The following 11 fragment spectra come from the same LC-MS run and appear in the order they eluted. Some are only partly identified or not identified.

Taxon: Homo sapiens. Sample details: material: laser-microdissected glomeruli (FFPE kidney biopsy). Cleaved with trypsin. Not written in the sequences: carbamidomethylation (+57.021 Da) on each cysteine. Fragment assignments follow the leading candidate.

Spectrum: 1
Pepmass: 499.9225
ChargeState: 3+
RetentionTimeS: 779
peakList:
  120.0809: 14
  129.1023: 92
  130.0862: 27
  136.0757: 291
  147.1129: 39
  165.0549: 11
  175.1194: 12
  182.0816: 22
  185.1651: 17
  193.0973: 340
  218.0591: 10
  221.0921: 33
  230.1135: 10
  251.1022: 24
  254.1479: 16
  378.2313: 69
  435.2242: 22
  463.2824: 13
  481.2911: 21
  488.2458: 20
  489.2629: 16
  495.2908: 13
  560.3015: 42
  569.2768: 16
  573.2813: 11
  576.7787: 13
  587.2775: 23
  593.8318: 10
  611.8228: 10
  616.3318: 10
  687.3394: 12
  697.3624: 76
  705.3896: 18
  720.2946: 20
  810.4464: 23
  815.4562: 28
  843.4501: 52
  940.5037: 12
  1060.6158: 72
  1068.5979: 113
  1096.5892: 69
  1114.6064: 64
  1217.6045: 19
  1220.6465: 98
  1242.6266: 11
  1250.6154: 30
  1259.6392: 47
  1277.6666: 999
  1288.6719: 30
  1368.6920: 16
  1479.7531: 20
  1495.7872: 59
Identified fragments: y1 +K (147.11), y4 +ENV (489.26), y5 +A (560.30), y6 +H (697.36), y7 +L (810.45), y1-18 (129.10), y1-17 (130.09)
Candidates: {"KTQ[Deamidated]N[Deamidated]DVLHAENVK": "50%", "KTQN[Deamidated]DVLHAENVK via the M+1 peak": "10%"}
Deamidation and a 13C precursor both add about 1 Da.

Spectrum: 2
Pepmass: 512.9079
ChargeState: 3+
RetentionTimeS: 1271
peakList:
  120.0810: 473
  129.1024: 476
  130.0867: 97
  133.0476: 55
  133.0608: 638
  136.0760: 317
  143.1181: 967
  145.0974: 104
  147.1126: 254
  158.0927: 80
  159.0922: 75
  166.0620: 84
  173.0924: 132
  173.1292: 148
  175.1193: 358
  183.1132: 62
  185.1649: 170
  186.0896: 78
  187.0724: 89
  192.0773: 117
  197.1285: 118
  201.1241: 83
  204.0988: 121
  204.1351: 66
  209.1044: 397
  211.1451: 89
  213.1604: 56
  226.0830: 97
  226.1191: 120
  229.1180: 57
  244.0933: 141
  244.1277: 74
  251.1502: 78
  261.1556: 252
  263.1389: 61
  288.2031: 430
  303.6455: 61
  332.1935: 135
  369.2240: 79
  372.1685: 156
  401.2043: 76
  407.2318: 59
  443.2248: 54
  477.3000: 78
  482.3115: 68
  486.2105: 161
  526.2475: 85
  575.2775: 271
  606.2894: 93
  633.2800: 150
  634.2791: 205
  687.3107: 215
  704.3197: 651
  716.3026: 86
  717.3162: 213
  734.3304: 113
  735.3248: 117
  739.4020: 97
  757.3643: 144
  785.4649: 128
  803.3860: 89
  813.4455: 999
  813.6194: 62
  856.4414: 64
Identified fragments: y1 +K (147.11), y2 +N (261.16), y3 +A (332.19), y5 +NE (575.28), y6 +Q[Deamidated] (704.32), y7 +V (803.39), y9^2 +FT (526.25), b2 +AH (209.10), b3 +Y (372.17), b5 +GG (486.21), b6 +F (633.28), b7 +T (734.33), y1-18 (129.10), y1-17 (130.09), y2-17 (244.13), y4-18 (443.22), imm(F) (120.08), imm(Y) (136.08)
Candidates: {"AHYGGFTVQ[Deamidated]NEANK": "98%"}
PTMs: deamidation on Q9
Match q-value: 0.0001
Protein match: Fibrinogen beta chain (FGB, P02675)

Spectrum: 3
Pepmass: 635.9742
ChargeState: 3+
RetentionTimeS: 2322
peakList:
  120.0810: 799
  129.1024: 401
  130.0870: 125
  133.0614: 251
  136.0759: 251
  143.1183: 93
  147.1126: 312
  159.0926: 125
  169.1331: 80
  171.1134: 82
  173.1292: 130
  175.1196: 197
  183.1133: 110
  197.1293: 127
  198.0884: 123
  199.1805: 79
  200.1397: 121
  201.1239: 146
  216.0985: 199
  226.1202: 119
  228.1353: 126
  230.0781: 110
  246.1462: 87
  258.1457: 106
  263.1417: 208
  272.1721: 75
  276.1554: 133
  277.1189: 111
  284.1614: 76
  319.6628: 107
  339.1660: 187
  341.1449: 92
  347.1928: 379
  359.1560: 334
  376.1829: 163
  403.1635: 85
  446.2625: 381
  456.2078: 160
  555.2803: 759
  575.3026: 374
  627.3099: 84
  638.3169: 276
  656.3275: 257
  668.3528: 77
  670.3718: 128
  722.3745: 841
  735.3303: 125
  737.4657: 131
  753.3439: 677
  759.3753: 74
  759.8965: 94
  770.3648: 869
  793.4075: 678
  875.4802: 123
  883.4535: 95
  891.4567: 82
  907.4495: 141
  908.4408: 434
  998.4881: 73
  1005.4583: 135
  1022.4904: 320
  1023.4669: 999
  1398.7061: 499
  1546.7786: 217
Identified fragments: y1 +K (147.11), y2 +E (276.16), y3 +A (347.19), y4 +V (446.26), y5 +E (575.30), y6 +F (722.37), y7 +A (793.41), y8 +N[Deamidated] (908.44), y9 +N[Deamidated] (1023.47), b3 +KDD (359.16), b4 +P (456.21), b5 +V (555.28), b6 +T (656.33), b7 +N (770.36), b8 +L (883.45), b9 +N[Deamidated] (998.49), y1-18 (129.10), y1-17 (130.09), y2-18 (258.15), y9-18 (1005.46), b2-18 (226.12), b3-18 (341.14), b6-18 (638.32), b6-18^2 (319.66), b7-17 (753.34), VA-28 internal (143.12), PV-28 internal (169.13), VA internal (171.11), VT-28 internal (173.13), VT-18 internal (183.11), PV internal (197.13), TN-18 internal (198.09), NL-28 internal (200.14), VT internal (201.12), TN internal (216.10), NL internal (228.14), FE internal (277.12), imm(F) (120.08)
Candidates: {"KDDPVTNLN[Deamidated]N[Deamidated]AFEVAEK": "99%"}
PTMs: deamidation on N9 and deamidation on N10
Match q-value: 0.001
Protein match: Alpha-actinin-4 (ACTN4, O43707)

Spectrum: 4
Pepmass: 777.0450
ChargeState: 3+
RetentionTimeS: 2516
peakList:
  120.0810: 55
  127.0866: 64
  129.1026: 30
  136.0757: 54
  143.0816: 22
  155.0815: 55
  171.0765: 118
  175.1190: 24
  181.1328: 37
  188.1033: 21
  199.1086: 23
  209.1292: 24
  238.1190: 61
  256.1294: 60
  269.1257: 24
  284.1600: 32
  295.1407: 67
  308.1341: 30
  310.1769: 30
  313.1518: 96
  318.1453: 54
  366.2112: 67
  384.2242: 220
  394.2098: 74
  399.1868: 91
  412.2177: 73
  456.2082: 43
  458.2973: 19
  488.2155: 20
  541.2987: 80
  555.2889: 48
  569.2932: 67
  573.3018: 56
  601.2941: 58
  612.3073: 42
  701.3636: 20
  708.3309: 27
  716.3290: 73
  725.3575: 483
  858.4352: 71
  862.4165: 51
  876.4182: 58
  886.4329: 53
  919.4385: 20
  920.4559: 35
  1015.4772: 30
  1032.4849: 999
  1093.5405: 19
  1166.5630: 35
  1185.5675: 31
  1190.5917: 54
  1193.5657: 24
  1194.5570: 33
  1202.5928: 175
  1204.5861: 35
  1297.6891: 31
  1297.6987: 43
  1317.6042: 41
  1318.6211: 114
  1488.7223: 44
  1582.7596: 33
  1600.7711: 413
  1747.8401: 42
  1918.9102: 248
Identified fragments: y1 +R (175.12), y5 (555.29), y6 +G (612.31), y7 +P[Oxidation] (725.36), y8 +H (862.42), y9 +G (919.44), y10 +P[Oxidation] (1032.48), y12 +GI (1202.59), y16 (1600.77), y17 +F (1747.84), b2 +GP (155.08), b3 +T (256.13), b4 +G (313.15), b5 +V (412.22), y7-17 (708.33), y12-17 (1185.57), y16-18 (1582.76), b3-18 (238.12), b4-18 (295.14), b5-18 (394.21), a2 (127.09), a5 (384.22), P[Oxidation]G-28 internal (143.08), P[Oxidation]G internal (171.08), PT internal (199.11), P[Oxidation]GL internal (284.16), P[Oxidation]GH internal (308.13), P[Oxidation]GF internal (318.15), P[Oxidation]GLD internal (399.19), P[Oxidation]GLDG internal (456.21), P[Oxidation]GFP[Oxidation]G internal (488.22), P[Oxidation]GLDGI internal (569.29), P[Oxidation]GFP[Oxidation]GL internal (601.29), imm(F) (120.08)
Candidates: {"GPTGVP[Oxidation]GFP[Oxidation]GLDGIP[Oxidation]GHP[Oxidation]GP[Oxidation]P[Oxidation]GPR": "35%", "GPTGVP[Oxidation]GFP[Oxidation]GLDGIP[Oxidation]GHP[Oxidation]GPP[Oxidation]GP[Oxidation]R": "35%"}
The fragments leave the site open.

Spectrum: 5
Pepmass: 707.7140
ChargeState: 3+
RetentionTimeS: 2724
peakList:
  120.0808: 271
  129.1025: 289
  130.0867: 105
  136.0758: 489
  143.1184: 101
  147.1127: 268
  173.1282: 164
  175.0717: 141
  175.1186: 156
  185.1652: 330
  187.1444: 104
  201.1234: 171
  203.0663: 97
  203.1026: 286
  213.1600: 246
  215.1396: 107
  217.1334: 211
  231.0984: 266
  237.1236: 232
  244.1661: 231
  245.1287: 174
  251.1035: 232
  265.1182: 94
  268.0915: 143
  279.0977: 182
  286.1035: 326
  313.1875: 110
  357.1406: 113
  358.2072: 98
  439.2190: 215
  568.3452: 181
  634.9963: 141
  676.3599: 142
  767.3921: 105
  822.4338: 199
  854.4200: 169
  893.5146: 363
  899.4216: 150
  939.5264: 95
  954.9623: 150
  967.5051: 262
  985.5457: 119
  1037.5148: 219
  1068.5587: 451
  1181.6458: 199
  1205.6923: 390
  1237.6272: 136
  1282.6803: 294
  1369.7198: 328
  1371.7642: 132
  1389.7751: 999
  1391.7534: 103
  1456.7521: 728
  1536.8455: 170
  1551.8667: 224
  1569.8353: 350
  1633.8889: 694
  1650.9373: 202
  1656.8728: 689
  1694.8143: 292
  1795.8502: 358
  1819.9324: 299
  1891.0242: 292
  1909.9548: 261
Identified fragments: y1 +K (147.11), y2 +P (244.17), y3 +N (358.21), y5 +PL (568.35), y8 +PVE (893.51), y11 +PSK (1205.69), y13 +PS (1389.78), y14 +F (1536.85), y15 +P (1633.89), y18 +GSL (1891.02), b2 +TQ[Deamidated] (231.10), y1-18 (129.10), y1-17 (130.09), y13-18 (1371.76), b4-18 (357.14), b9-17 (899.42), a2 (203.10), PSK internal (313.19), imm(F) (120.08)
Candidates: {"TQ[Deamidated]GSLPFPSPSKPVEPLNPK": "98%"}
PTMs: deamidation on Q2
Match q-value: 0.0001
Protein match: Podocin (NPHS2, Q9NP85)

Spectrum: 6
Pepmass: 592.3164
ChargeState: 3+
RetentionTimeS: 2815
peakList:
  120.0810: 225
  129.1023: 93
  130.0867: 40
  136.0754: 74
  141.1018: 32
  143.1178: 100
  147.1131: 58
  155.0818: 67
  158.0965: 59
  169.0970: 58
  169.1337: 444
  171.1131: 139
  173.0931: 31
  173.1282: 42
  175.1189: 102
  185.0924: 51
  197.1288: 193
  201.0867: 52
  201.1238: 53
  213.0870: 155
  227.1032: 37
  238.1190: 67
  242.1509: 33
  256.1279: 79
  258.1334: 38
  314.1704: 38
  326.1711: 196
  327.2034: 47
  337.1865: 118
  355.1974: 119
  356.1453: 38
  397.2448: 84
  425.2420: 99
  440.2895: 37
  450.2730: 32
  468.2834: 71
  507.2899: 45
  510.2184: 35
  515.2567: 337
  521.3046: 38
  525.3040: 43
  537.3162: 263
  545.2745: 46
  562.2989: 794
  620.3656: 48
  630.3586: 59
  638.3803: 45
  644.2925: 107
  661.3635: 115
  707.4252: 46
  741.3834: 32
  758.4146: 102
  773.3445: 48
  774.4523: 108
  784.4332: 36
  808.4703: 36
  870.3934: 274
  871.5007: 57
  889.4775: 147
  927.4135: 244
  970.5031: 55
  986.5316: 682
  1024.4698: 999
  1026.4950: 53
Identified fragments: y1 +R (175.12), y5 (515.26), y5^2 (258.13), y6 +E (644.29), y7 +E (773.34), y8 +P (870.39), y9 +G (927.41), y10 +P (1024.47), b2 +VA (171.11), b7 (638.38), b6-18 (521.30), a2 (143.12), PAS-18 internal (238.12), PAS internal (256.13), PASV internal (355.20), PEE internal (356.15), SVLP internal (397.24), PASVL internal (468.28), PGPEE internal (510.22)
Candidates: {"VAIPASVLPGPEEPGGQ[Deamidated]R": "95%"}
PTMs: deamidation on Q17
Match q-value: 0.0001
Protein match: Nestin (NES, P48681)

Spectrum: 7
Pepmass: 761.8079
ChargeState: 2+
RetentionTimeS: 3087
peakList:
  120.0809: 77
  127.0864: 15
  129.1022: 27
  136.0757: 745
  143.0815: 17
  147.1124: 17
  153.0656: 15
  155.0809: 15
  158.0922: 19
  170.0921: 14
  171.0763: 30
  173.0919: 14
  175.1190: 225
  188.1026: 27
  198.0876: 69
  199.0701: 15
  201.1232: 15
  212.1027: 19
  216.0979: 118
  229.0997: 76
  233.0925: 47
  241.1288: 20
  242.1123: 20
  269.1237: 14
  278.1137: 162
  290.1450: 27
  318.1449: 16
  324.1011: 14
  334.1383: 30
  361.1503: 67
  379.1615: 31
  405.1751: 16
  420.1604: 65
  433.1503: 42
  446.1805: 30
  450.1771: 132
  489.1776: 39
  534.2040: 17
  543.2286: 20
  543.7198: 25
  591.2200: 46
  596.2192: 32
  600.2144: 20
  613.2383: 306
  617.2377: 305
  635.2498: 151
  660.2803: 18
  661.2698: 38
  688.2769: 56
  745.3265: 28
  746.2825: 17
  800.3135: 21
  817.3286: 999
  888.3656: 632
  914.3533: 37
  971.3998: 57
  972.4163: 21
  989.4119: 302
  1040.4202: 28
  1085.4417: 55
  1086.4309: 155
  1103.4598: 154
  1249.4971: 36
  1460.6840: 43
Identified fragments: nothing assigned
Candidates: unidentified

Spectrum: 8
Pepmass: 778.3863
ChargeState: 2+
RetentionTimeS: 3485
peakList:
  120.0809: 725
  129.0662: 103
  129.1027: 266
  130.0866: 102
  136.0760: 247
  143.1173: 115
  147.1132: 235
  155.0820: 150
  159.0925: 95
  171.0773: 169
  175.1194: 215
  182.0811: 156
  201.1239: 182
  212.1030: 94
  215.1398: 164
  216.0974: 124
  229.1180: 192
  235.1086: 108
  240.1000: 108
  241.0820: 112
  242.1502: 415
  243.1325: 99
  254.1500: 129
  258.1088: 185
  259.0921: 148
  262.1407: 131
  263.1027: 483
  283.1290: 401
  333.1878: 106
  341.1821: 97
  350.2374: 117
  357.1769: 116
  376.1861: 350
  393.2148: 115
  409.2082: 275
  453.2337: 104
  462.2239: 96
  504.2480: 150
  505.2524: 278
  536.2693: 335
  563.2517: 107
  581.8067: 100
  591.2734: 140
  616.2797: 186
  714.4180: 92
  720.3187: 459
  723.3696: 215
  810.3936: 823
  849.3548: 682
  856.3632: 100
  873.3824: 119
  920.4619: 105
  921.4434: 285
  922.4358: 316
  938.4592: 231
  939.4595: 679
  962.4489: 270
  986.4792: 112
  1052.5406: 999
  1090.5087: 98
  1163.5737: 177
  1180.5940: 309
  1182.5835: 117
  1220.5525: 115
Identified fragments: y1 +K (147.11), y2 +D (262.14), y3 +F (409.21), y6 +SNL (723.37), y7 +S (810.39), y8 +Q[Deamidated] (939.46), y9 +I (1052.54), y10 +Q (1180.59), b2 +FD (263.10), b3 +L (376.19), b4 +Q (504.25), y1-18 (129.10), y1-17 (130.09), y8-18 (921.44), y10-17 (1163.57), a2 (235.11), DL-28 internal (201.12), IQ[Deamidated]-28 internal (215.14), DL internal (229.12), LQ internal (242.15), IQ[Deamidated] internal (243.13), DLQ internal (357.18), imm(F) (120.08)
Candidates: {"FDLQIQ[Deamidated]SSNLFDK": "85%"}
PTMs: deamidation on Q6
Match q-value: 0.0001
Protein match: Integrin alpha-V (ITGAV, P06756)

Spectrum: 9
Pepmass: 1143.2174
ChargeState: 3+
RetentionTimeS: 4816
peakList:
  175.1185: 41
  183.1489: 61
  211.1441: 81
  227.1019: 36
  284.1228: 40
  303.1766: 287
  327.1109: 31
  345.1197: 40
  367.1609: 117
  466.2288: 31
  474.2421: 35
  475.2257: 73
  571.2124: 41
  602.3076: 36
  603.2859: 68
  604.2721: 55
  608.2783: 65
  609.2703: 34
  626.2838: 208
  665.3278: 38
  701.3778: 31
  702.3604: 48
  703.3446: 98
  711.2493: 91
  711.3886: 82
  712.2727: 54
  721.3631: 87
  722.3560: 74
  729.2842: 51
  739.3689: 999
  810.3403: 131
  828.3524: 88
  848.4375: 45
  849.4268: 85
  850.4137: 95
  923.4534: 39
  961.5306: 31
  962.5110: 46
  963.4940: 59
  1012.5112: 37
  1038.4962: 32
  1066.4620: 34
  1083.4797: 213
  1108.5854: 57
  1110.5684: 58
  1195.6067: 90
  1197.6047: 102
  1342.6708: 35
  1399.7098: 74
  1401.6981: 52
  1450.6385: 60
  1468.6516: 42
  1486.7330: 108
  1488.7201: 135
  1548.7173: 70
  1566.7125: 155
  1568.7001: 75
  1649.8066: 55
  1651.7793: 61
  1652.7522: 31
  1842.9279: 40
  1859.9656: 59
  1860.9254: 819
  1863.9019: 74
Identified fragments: y1 +R (175.12), y2 +Q (303.18), y4 +GN[Deamidated] (475.23), y5 +Q[Deamidated] (604.27), y6 +V (703.34), y7 +F (850.41), y8 +L (963.49), y9 +F (1110.57), y10 +S (1197.60), y12 +GF (1401.70), y13 +S (1488.72), y14 +Y (1651.78), b6 (626.28), b7 +I (739.37), b9 +PS (923.45), b10 +C (1083.48), b15 (1566.71), b6-18 (608.28), b6-17 (609.27), b7-18 (721.36), b7-17 (722.36), b10-17 (1066.46), b14-17 (1450.64), b15-18 (1548.72), IP-28 internal (183.15), IP internal (211.14), PE internal (227.10), PEG internal (284.12), PLYSGF internal (665.33)
Candidates: {"HSQTTAIPSCPEGTVPLYSGFSFLFVQ[Deamidated]GN[Deamidated]QR": "85%"}
PTMs: deamidation on Q27 and deamidation on N29
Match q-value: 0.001
Protein match: Collagen alpha-3(IV) chain (COL4A3, Q01955)

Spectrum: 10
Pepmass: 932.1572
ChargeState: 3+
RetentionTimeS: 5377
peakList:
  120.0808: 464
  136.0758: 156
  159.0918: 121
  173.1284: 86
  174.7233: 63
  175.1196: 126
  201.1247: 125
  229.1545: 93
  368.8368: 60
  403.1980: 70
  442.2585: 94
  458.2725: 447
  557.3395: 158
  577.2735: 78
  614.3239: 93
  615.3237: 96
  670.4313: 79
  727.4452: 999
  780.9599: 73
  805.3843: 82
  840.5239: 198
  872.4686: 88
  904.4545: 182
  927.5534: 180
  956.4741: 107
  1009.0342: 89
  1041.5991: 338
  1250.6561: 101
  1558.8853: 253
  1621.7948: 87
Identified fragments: y1 +R (175.12), y4 +PSV (458.27), y5 +V (557.34), y6 +I (670.43), y7 +G (727.45), y8 +I (840.52), y9 +S (927.55), y10 +N (1041.60), b6-18 (615.32), TV-28 internal (173.13), TV internal (201.12), imm(F) (120.08)
Candidates: {"FGLN[Deamidated]TVLTTDN[Deamidated]SDLFINSIGIVPSVR": "45%", "FGLNTVLTTDN[Deamidated]SDLFINSIGIVPSVR via the M+1 peak": "10%", "FGLN[Deamidated]TVLTTDNSDLFINSIGIVPSVR via the M+1 peak": "5%"}
Deamidation and a 13C precursor both add about 1 Da.

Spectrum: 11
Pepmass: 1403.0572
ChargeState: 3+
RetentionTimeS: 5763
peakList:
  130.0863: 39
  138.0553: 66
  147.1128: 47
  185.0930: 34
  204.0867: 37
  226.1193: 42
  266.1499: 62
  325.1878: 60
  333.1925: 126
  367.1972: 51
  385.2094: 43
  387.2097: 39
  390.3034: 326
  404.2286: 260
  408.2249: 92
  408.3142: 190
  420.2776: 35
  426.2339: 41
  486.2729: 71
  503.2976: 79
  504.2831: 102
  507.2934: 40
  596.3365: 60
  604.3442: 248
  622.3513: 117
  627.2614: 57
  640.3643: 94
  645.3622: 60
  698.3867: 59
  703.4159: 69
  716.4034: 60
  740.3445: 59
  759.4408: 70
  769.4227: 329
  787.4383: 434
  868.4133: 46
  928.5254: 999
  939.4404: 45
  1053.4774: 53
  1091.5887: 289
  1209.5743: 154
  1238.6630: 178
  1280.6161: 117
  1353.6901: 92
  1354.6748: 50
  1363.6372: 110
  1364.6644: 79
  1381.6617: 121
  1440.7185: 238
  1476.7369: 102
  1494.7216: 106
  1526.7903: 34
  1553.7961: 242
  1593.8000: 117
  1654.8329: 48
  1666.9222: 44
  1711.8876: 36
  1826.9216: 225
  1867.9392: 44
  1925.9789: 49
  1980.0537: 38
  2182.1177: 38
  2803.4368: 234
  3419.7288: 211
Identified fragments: y1 +K (147.11), y2 +W (333.19), y3 +A (404.23), y4 +V (503.30), y31 (3419.73), b5 (426.23), b7 +TL (640.36), b8 +F (787.44), b15 (1526.79), b16 +Q (1654.83), y1-17 (130.09), y4-17 (486.27), b5-18 (408.22), b7-18 (622.35), b8-18 (769.42), a8 (759.44), PGA internal (226.12), PGAV internal (325.19), PSVT internal (385.21), PPSSEE internal (627.26), PSVTLF internal (645.36)
Candidates: {"AAPSVTLFPPSSEELQAN[Deamidated]KATLVCLISDFYPGAVKVAWK via the M+1 peak": "35%", "AAPSVTLFPPSSEELQ[Deamidated]AN[Deamidated]KATLVCLISDFYPGAVKVAWK": "5%"}
Deamidation and a 13C precursor both add about 1 Da.